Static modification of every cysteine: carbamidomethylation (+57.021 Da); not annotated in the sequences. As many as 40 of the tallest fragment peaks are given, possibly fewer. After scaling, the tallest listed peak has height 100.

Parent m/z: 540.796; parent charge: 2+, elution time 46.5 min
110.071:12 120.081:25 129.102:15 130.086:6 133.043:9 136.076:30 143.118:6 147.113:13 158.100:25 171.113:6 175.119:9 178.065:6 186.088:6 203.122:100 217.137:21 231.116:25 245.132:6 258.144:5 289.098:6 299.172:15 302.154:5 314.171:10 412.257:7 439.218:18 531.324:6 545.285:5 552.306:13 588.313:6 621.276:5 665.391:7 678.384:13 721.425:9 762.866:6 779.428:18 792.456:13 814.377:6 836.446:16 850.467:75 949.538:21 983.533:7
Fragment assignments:
147.11	y1 +K
439.22	y3 +YE
552.31	y4 +L
665.39	y5 +L
779.43	y6 +N
850.47	y7 +A
949.54	y8 +V
231.12	b2 +MV
302.15	b3 +A
129.10	y1-H2O
130.09	y1-NH3
258.14	y2-H2O
203.12	a2
143.12	internal VA-CO
171.11	internal VA
186.09	internal AN
299.17	internal ANL
412.26	internal ANLL
136.08	Y immonium
Peptide: MVANLLYEK
Confidence: fairly confident
Modified residues: none
Elemental formula: C49H81N11O14S
Matched intensity: 64%
Cleavages seen: 7 of 8
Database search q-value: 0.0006
Source protein: Proteasome subunit beta type-3 (Psmb3, Q9R1P1)
Location: 90-98
Organism: Mus musculus
Termini: one end was not made by the enzyme

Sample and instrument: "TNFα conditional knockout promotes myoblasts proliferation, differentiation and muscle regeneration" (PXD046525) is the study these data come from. The sample was obtained from Mus musculus. Sample conditions: material: primary myoblasts; genotype: floxed control (Tnf flox); time: 2 days differentiation; extract: cytoplasmic protein fraction. Enzyme: trypsin. Acquisition details: instrument Orbitrap Exploris 480, fragmentation HCD.